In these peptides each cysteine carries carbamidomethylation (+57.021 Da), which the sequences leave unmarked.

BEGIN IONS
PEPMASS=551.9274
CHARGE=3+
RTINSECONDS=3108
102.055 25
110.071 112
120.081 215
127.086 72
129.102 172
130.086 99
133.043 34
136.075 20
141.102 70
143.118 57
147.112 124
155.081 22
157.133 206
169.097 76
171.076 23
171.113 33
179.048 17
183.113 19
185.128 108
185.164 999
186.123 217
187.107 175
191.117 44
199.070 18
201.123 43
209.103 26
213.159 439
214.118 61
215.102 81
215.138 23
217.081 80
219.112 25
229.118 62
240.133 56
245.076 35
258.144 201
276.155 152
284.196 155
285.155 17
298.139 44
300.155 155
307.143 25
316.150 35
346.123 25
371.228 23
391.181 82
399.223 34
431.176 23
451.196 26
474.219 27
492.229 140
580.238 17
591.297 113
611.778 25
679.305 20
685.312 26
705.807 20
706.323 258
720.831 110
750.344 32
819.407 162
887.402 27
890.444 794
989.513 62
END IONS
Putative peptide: NVAFFSTHAVEGSCK, 99%
Modifications: only the fixed ones | Chemical formula: C72H108N20O23S | Monoisotopic mass: 1652.7617 Da | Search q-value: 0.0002 | From protein: Sodium/potassium-transporting ATPase subunit alpha (bma-eat-6, A0A0K0J331) | Protein positions: 230-244 | Taxon: Brugia malayi | Measured neutral mass: 1652.760 Da | Order not shown by the fragments: N1-V2, F5-T7, G12-S13
Fragment ions: 102.055 imm. E, 110.071 imm. H, 120.081 imm. F, 129.102 y1-18, 130.086 y1-17, 133.043 imm. C(cam), 147.112 y1, 186.123 a2, 214.118 b2, 285.155 b3, 307.143 y2, 451.196 y4, 580.238 y5, 611.778 y11^2+, 679.305 y6, 685.312 y12^2+, 720.831 y13^2+, 750.344 y7, 887.402 y8
Apparently also in the isolation window: LVAIDVTDEK (2+), giving 213.159 b2, 276.155 y2, 284.196 b3, 391.181 y3, 492.229 y4, 591.297 y5, 706.323 y6, 819.407 y7, 890.444 y8, 989.513 y9

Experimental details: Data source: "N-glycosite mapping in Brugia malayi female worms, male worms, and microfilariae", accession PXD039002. Organism of origin: Brugia malayi. Sample conditions: material: microfilariae; time: microfilariae; treatment: PNGase F deglycosylation in 18O water; extract: total tryptic peptides (no enrichment). Protein cleavage by trypsin. Acquisition: HCD on Q Exactive.